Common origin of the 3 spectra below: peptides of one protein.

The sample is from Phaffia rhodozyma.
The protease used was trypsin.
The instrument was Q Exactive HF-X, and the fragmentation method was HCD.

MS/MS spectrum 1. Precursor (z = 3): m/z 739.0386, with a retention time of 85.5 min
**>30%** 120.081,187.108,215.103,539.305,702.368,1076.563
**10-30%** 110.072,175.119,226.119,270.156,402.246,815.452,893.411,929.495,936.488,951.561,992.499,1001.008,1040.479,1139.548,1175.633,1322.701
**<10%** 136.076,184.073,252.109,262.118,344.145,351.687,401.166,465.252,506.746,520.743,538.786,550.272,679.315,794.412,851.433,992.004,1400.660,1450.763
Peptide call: DVEGLNHQFVFNLYHNIR
Certainty: 99%
Other contenders: none in contention
Annotation: 110.072 (immonium H), 120.081 (immonium F), 136.076 (immonium Y), 175.119 (y1), 187.108 (a2), 215.103 (b2), 252.109 (internal-NH), 262.118 (internal-FN), 270.156 (y4 2+), 344.145 (b3), 351.687 (y5 2+), 401.166 (b4), 402.246 (y3), 465.252 (y7 2+), 520.743 (b9 2+), 538.786 (y8 2+), 539.305 (y4), 702.368 (y5), 794.412 (y12 2+), 815.452 (y6), 851.433 (y13 2+), 893.411 (b8), 929.495 (y7), 936.488 (y15 2+), 992.004 (y16-H2O 2+), 992.499 (y16-NH3 2+), 1001.008 (y16 2+), 1040.479 (b9), 1076.563 (y8), 1139.548 (b10), 1175.633 (y9), 1322.701 (y10), 1400.660 (b12), 1450.763 (y11)

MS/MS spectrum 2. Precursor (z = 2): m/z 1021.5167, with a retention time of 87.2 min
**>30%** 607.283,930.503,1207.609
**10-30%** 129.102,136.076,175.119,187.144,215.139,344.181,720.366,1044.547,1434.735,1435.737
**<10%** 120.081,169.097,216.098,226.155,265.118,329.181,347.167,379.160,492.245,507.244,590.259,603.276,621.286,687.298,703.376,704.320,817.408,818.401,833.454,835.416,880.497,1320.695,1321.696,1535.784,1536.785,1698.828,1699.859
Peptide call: TLEYTNIYNPLLPYGDR
Certainty: 99%
Other contenders: none in contention
Annotation: 136.076 (immonium Y), 175.119 (y1), 187.144 (a2), 215.139 (b2), 216.098 (internal-TN), 265.118 (internal-YT), 329.181 (internal-TNI), 344.181 (b3), 347.167 (y3), 379.160 (internal-YTN), 492.245 (internal-YTNI), 507.244 (b4), 590.259 (y5-NH3), 607.283 (y5), 704.320 (b6-H2O), 720.366 (y6), 817.408 (b7-H2O), 833.454 (y7), 835.416 (b7), 930.503 (y8), 1044.547 (y9), 1207.609 (y10), 1320.695 (y11), 1321.696 (y11 iso1), 1434.735 (y12), 1435.737 (b12), 1535.784 (y13), 1536.785 (y13 iso1)

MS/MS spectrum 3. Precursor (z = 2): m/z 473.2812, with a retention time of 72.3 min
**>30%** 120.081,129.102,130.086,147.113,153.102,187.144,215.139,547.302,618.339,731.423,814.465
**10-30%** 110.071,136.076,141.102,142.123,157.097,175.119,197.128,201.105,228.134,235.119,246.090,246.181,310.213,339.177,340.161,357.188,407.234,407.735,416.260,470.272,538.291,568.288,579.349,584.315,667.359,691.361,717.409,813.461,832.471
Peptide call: LTIAMLQR
Certainty: 99%
Other contenders: none in contention
Annotation: 175.119 (y1), 187.144 (a2), 197.128 (b2-H2O), 215.139 (b2), 310.213 (b3-H2O), 407.735 (y7-H2O 2+), 416.260 (y3), 547.302 (y4), 618.339 (y5), 731.423 (y6), 814.465 (y7-H2O), 832.471 (y7)

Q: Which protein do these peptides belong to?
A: Methylenetetrahydrofolate dehydrogenase (Nad ) (A0A0F7SYS6).

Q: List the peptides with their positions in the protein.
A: DVEGLNHQFVFNLYHNIR (125-142), TLEYTNIYNPLLPYGDR (187-203), LTIAMLQR (339-346).

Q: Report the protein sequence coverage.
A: Coverage by residue: 43 of 371 (12%).